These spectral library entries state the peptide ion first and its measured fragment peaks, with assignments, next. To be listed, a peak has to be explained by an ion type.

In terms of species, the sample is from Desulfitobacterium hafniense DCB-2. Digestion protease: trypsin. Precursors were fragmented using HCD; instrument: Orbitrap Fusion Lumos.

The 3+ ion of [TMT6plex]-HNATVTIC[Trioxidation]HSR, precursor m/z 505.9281
110.072; 60 "Imm-H"
158.094; 34 "y1-NH3"
173.130; 55 "int(TV-CO)"
175.121; 188 "y1"
184.120; 34 "b1++"
200.111; 32 "y3++"
201.125; 23 "int(TV)"
225.100; 21 "int(HS)"
230.173; 96 "tag ion"
241.142; 460 "b2++"
244.143; 52 "y2-H2O"
245.127; 31 "y2-NH3"
262.154; 999 "y2"
275.608; 21 "y4++"
276.661; 275 "b3++"
318.180; 353 "b4-H2O++"
327.186; 97 "b4++"
339.238; 51 "a1"
367.233; 340 "b1"
367.715; 16 "b5-H2O++"
381.203; 90 "y3-H2O"
382.187; 28 "y3-NH3"
399.214; 711 "y3"
418.239; 47 "b6-H2O++"
453.282; 30 "a2"
481.277; 263 "b2"
524.320; 49 "a3"
532.199; 76 "y4-H2O"
550.209; 193 "y4"
552.315; 180 "b3"
625.368; 42 "a4"
635.353; 158 "b4-H2O"
653.363; 223 "b4"
663.294; 49 "y5"
724.438; 25 "a5"
734.422; 23 "b5-H2O"
746.332; 21 "y6-H2O"
752.432; 55 "b5"
764.342; 72 "y6"
835.470; 50 "b6-H2O"
853.481; 30 "b6"
863.411; 22 "y7"
Posterior probability: 0.90

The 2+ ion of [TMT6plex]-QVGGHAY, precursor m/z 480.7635
110.072; 667 "Imm-H"
136.077; 35 "Imm-Y"
167.094; 71 "int(GH-CO)"
181.110; 17 "int(HA-CO)"
182.083; 120 "y1"
195.090; 18 "int(GH)"
209.105; 35 "int(HA)"
230.173; 89 "tag ion"
252.112; 14 "int(GGH)"
253.121; 34 "y2"
330.237; 58 "a1"
345.702; 11 "b5-H2O++"
354.707; 170 "b5++"
358.233; 179 "b1"
390.181; 18 "y3"
390.226; 21 "b6++"
429.307; 28 "a2"
457.302; 88 "b2"
471.759; 10 "parent-H2O++"
514.324; 251 "b3"
543.350; 105 "a4"
571.346; 999 "b4"
680.410; 56 "a5"
708.405; 35 "b5"
Posterior probability: 0.98

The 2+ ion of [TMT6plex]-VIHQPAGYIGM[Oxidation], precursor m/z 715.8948
101.072; 95 "Imm-Q"
110.072; 204 "Imm-H"
136.077; 128 "Imm-Y"
141.104; 79 "int(PA-CO)"
159.078; 285 "y2-CH4SO"
166.055; 243 "y1"
169.099; 149 "int(PA)"
223.077; 333 "y2"
226.121; 418 "int(QP)"
230.172; 262 "tag ion"
251.153; 42 "int(IH)"
266.127; 94 "int(HQ)"
292.132; 50 "int(AGY)"
301.246; 197 "a1"
329.242; 441 "b1"
336.162; 39 "y3"
379.212; 47 "int(IHQ)"
389.185; 148 "int(PAGY)"
402.754; 92 "b5++"
414.331; 98 "a2"
438.273; 296 "b6++"
442.327; 656 "b2"
458.270; 77 "b7-NH3++"
466.784; 458 "b7++"
548.316; 63 "b8++"
551.391; 201 "a3"
579.387; 999 "b3"
679.451; 226 "a4"
707.446; 937 "b4"
847.542; 34 "a6"
875.535; 62 "b6"
932.557; 112 "b7"
1067.627; 102 "a8"
1095.622; 82 "b8"
Posterior probability: 0.99

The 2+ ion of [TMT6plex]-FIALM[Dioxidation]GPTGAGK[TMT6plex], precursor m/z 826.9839
230.172; 999 "tag ion"
349.248; 214 "a1"
376.279; 71 "y1"
377.242; 563 "b1"
433.301; 186 "y2"
462.331; 131 "a2"
490.328; 416 "b2"
504.339; 79 "y3"
561.364; 594 "b3"
674.450; 240 "b4"
759.464; 126 "y6"
816.486; 275 "y7"
837.481; 246 "b5"
979.514; 183 "y8"
1092.601; 188 "b8"
1163.636; 139 "y10"
1276.721; 85 "y11"
Posterior probability: 0.90